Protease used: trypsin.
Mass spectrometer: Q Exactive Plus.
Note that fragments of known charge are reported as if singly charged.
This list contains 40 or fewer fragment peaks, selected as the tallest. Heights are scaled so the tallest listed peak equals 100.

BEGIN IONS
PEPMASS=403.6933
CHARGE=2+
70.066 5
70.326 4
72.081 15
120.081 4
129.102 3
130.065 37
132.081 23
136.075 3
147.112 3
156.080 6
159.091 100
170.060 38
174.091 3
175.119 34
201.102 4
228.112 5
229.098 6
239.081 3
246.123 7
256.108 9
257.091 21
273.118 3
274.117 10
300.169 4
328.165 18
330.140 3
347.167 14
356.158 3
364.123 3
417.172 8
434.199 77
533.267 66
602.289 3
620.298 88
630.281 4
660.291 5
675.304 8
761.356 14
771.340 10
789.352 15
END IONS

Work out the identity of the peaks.
72.081 → imm. V
159.091 → imm. W
175.119 → y1
246.123 → a2
256.108 → b2-H2O
273.118 → y2-NH3
274.117 → b2
330.140 → y3-NH3
347.167 → y3
417.172 → y4-NH3
434.199 → y4
533.267 → y5
602.289 → y6-H2O
620.298 → y6

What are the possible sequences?
#1 WSVSGDR	0.99